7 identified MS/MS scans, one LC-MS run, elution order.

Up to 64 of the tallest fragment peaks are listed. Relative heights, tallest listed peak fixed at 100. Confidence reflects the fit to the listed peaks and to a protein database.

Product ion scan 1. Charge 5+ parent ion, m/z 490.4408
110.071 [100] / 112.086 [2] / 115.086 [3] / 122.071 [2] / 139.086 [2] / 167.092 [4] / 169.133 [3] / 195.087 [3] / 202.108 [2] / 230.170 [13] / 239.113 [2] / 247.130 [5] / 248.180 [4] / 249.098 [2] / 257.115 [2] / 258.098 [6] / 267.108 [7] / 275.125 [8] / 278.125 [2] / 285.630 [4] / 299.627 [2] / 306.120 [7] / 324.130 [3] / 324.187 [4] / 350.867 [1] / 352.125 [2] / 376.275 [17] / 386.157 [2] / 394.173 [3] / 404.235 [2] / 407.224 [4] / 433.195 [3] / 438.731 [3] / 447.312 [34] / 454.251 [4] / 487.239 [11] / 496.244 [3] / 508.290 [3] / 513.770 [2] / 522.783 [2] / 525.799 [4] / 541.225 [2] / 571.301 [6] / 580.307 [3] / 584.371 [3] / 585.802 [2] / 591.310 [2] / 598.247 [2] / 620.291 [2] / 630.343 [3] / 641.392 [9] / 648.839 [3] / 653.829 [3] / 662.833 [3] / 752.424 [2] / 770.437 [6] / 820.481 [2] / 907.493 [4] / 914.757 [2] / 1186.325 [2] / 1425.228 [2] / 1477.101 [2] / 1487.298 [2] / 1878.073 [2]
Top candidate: [TMT6plex]-SSSRPC[Carbamidomethyl]S[Phospho]PVHHHEGHAK[TMT6plex], near certain, 98%
PTMs: a TMT 6/10/11-plex tag on the N-terminus, carbamidomethylation on C6, phosphorylation on S7 and a TMT 6/10/11-plex tag on K17
Chemical formula: C94[13C]8H161N32[15N]2O32PS
Peak identities:
110.071,H immonium
112.086,R-NH3 immonium
167.092,internal GH-CO
195.087,internal GH
230.170,cleaved tag
239.113,internal HE-CO
247.130,internal HH-CO
249.098,internal HE-H2O
267.108,internal HE
275.125,internal HH
306.120,internal HEG-H2O
324.130,internal HEG
324.187,b4(2+)
376.275,y1
404.235,b2
447.312,y2
454.251,y6(2+)
487.239,b7-H3PO4(2+)
513.770,y7-H2O(2+)
522.783,y7(2+)
541.225,internal HHHE
584.371,y3
591.310,y8(2+)
630.343,b4-NH3
641.392,y4
653.829,b10-H3PO4(2+)
752.424,y5-H2O
770.437,y5
907.493,y6

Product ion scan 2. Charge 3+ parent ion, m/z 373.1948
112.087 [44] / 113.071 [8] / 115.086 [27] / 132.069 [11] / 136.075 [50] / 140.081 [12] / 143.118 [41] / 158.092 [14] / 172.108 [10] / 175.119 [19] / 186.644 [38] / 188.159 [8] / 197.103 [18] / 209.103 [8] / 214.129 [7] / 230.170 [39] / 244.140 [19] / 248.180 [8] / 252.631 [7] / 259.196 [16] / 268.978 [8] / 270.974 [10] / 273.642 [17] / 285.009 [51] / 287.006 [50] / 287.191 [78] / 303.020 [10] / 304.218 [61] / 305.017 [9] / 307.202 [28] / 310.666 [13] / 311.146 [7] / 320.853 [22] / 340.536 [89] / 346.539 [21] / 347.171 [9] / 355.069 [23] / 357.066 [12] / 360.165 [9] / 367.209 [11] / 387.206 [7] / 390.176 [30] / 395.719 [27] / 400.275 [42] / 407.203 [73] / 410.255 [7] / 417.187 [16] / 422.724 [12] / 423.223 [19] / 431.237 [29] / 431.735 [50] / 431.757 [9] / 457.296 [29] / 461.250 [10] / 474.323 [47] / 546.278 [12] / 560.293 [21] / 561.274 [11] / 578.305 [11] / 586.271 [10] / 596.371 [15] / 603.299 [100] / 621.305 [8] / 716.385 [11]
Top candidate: [TMT6plex]-GIGRYS[Phospho]R, very likely, 95%
PTMs: a TMT 6/10/11-plex tag on the N-terminus and phosphorylation on S6
Chemical formula: C42[13C]4H78N14[15N]O15P
Peak identities:
112.087,R-NH3 immonium
136.075,Y immonium
158.092,y1-NH3
175.119,y1
230.170,cleaved tag
244.140,y2-H3PO4
259.196,a1
287.191,b1
307.202,b4(2+)
310.666,y5-H3PO4(2+)
340.536,parent-H3PO4(3+)
367.209,y6-H3PO4(2+)
400.275,b2
407.203,y3-H3PO4
457.296,b3
596.371,b4-NH3

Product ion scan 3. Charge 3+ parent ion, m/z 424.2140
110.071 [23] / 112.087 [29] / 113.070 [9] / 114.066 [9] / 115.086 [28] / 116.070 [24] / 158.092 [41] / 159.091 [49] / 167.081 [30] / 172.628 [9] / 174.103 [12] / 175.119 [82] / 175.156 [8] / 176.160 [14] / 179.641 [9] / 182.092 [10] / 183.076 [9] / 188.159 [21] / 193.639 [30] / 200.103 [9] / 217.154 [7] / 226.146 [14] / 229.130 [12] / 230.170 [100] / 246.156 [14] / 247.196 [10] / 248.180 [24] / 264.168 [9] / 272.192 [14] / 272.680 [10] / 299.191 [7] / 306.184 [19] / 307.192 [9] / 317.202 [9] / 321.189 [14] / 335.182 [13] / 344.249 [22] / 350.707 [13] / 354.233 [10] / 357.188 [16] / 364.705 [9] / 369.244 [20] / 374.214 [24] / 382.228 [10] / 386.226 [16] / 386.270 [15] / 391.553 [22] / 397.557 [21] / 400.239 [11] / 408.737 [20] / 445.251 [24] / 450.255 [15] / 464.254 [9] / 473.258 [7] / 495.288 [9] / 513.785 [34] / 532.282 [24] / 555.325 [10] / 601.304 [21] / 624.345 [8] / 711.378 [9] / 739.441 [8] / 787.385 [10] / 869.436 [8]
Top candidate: [TMT6plex]-RWS[Phospho]SAQAR, near certain, 98%
PTMs: a TMT 6/10/11-plex tag on the N-terminus and phosphorylation on S3
Chemical formula: C48[13C]4H85N17[15N]O17P
Peak identities:
112.087,R-NH3 immonium
158.092,y1-NH3
159.091,W immonium
175.119,y1
193.639,b1(2+)
229.130,y2-NH3
230.170,cleaved tag
246.156,y2
321.189,b3-H3PO4(2+)
357.188,y3-NH3
364.705,b4-H3PO4(2+)
374.214,y3
386.270,b1
391.553,parent-H3PO4(3+)
445.251,y4
464.254,b6-H3PO4(2+)
532.282,y5
555.325,b2-NH3
601.304,y6-H3PO4
787.385,y7-H3PO4

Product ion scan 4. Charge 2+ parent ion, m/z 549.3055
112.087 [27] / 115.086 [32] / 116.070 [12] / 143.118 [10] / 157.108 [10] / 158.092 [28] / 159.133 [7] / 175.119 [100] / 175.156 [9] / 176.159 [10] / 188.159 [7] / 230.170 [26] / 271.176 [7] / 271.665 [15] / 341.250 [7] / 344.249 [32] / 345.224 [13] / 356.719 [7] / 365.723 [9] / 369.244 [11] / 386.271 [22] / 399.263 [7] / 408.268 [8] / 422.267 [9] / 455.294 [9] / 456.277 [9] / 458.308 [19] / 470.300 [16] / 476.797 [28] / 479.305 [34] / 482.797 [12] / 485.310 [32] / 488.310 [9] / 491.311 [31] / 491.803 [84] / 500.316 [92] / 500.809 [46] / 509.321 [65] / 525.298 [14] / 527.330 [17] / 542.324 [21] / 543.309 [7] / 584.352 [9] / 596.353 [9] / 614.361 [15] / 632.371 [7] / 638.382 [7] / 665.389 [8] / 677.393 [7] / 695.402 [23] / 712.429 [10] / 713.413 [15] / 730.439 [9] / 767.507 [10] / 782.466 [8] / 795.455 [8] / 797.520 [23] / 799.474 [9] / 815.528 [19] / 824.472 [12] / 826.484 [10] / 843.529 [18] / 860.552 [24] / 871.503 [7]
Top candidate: [TMT6plex]-RSS[Phospho]IGLR, near certain, 98%
PTMs: a TMT 6/10/11-plex tag on the N-terminus and phosphorylation on S3
Chemical formula: C40[13C]4H82N14[15N]O15P
Peak identities:
112.087,R-NH3 immonium
157.108,y1-H2O
158.092,y1-NH3
175.119,y1
230.170,cleaved tag
271.176,y2-NH3
345.224,y3
356.719,b5-H3PO4(2+)
386.271,b1
455.294,b2-H2O
456.277,b2-NH3
458.308,y4
500.316,parent-H3PO4(2+)
527.330,y5-H3PO4
542.324,b3-H3PO4
614.361,y6-H3PO4
712.429,b5-H3PO4

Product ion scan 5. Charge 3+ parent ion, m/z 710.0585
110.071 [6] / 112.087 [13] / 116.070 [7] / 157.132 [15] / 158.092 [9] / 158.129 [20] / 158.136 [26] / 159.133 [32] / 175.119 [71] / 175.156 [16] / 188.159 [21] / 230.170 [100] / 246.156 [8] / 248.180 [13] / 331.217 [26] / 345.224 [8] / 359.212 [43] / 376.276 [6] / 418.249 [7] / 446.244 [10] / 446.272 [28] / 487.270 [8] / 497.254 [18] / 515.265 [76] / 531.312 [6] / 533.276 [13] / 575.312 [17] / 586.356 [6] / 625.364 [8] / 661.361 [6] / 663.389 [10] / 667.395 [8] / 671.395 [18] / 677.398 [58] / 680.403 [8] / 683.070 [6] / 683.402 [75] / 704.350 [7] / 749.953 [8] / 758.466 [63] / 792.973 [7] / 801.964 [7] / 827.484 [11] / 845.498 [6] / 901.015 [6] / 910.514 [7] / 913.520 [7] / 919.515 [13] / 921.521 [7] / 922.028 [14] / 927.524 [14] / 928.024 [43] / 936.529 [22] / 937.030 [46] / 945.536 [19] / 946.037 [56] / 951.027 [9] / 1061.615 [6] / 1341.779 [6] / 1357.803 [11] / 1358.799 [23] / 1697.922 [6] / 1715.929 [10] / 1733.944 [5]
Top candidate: [TMT6plex]-ESS[Phospho]PK[TMT6plex]K[TMT6plex]EETVAR, near certain, 99%
PTMs: a TMT 6/10/11-plex tag on the N-terminus, phosphorylation on S3, a TMT 6/10/11-plex tag on K5 and a TMT 6/10/11-plex tag on K6
Chemical formula: C80[13C]12H158N20[15N]3O31P
Peak identities:
112.087,R-NH3 immonium
158.092,y1-NH3
175.119,y1
230.170,cleaved tag
246.156,y2
331.217,a1
345.224,y3
359.212,b1
418.249,a2
446.244,b2
446.272,y4
515.265,b3-H3PO4
531.312,y7(2+)
575.312,y5
677.398,parent-H3PO4(3+)
704.350,y6
749.953,y9-NH3(2+)
758.466,y9(2+)
1061.615,y7

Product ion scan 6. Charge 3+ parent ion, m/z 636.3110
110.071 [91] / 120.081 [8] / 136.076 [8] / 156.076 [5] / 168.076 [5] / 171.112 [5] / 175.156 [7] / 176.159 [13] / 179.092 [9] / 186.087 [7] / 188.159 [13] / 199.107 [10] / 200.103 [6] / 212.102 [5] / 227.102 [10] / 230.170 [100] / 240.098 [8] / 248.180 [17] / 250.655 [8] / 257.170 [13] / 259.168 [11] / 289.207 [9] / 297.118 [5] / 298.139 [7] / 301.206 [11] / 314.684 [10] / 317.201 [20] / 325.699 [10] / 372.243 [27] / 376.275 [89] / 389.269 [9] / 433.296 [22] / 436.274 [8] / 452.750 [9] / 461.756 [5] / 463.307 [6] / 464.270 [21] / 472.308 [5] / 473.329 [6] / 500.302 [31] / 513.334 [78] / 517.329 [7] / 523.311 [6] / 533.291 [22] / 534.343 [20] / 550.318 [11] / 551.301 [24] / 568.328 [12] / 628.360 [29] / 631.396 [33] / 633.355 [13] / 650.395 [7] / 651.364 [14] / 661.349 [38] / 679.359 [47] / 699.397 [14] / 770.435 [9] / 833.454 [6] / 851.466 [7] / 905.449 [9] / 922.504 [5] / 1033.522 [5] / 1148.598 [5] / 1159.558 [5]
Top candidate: [TMT6plex]-SFSQPEAGGS[Phospho]HHK[TMT6plex], very likely, 90% / [TMT6plex]-SFS[Phospho]QPEAGGSHHK[TMT6plex], long shot, 5%
PTMs: a TMT 6/10/11-plex tag on the N-terminus, phosphorylation on S10 and a TMT 6/10/11-plex tag on K13
Chemical formula: C74[13C]8H126N21[15N]2O27P
Peak identities for the leading candidate:
110.071,H immonium
120.081,F immonium
186.087,internal AGG
199.107,internal PE-CO
227.102,internal PE
230.170,cleaved tag
257.170,y2(2+)
289.207,a1
298.139,internal PEA
317.201,b1
325.699,y3(2+)
376.275,y1
436.274,a2
452.750,y7-H3PO4(2+)
464.270,b2
513.334,y2
523.311,a3
533.291,b3-H2O
551.301,b3
650.395,y3
651.364,a4
661.349,b4-H2O
679.359,b4
833.454,y6-H3PO4
905.449,b6
1033.522,b8
1159.558,b10-H3PO4

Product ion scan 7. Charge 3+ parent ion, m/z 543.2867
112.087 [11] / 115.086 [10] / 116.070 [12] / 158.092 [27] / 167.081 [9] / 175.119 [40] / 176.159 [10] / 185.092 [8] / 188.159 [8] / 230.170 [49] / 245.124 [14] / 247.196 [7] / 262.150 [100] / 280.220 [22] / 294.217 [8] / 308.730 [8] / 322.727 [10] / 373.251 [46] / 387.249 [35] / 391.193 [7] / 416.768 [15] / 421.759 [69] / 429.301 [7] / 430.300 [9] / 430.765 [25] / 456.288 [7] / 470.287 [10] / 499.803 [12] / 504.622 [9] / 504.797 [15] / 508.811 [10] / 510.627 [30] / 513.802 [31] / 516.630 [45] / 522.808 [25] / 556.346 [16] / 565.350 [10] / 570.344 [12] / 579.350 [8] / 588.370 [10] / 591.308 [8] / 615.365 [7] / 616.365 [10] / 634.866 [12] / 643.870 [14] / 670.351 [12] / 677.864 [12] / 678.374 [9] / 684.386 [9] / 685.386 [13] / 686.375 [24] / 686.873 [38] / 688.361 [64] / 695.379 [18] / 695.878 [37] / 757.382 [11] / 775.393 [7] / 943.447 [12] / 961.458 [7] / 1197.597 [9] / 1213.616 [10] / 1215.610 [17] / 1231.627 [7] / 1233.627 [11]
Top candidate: [TMT6plex]-K[TMT6plex]GES[Phospho]PSLESR, near certain, 99%
PTMs: a TMT 6/10/11-plex tag on the N-terminus, a TMT 6/10/11-plex tag on K1 and phosphorylation on S4
Chemical formula: C60[13C]8H117N16[15N]2O25P
Peak identities:
112.087,R-NH3 immonium
158.092,y1-NH3
167.081,internal PS-H2O
175.119,y1
185.092,internal PS
230.170,cleaved tag
245.124,y2-NH3
262.150,y2
294.217,b1(2+)
322.727,b2(2+)
387.249,b3(2+)
391.193,y3
421.759,b4-H3PO4(2+)
470.287,b5-H3PO4(2+)
510.627,parent-H3PO4(3+)
513.802,b6-H3PO4(2+)
570.344,b7-H3PO4(2+)
591.308,y5
634.866,b8-H3PO4(2+)
670.351,y6-H2O
678.374,b9-H3PO4(2+)
688.361,y6
757.382,y7-H3PO4
943.447,y9-H3PO4

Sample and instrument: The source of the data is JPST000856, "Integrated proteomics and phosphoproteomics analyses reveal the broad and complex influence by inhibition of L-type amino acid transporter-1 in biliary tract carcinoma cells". Organism(s): Homo sapiens. Experimental condition: strain: KKU-213; material: biliary tract cancer cells; extract: IMAC phosphopeptide enrichment. Digestion: trypsin. The instrument in this experiment was Q Exactive.